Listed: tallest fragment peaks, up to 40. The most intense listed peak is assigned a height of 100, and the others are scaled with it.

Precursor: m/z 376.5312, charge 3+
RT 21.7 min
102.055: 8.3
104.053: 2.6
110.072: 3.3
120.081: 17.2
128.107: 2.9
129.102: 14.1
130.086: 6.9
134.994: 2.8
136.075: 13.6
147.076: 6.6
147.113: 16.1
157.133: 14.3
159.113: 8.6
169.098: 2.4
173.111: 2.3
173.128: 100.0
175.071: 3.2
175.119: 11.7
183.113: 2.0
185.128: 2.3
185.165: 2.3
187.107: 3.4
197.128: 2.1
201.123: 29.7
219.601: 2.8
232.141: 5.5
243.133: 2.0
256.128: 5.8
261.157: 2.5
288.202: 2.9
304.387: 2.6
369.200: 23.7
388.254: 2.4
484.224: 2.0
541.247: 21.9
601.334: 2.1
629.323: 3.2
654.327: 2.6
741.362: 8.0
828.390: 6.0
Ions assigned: 175.119 = y1 +R | 232.141 = y2 +G | 369.200 = y3 +H | 484.224 = y4 +D | 541.247 = y5 +G | 654.327 = y6 +L | 741.362 = y7 +S | 828.390 = y8 +S | 201.123 = b2 +SL | 183.113 = b2-H2O | 173.128 = a2 | 147.076 = int. SS-CO | 159.113 = int. VS-CO | 169.098 = int. VS-H2O | 175.071 = int. SS | 187.107 = int. VS | 110.072 = Imm-H
Assignment: SLVSSLGDHGR
Match probability: 99%
Not ruled out: none close
Mods: none
Mass error: -1.2 ppm
Intensity explained: 64%
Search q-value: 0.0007

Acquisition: Derived from Prorocentrum donghaiense. Protease used: trypsin. Mass spectrometer: Q Exactive HF. Fragmentation method: HCD.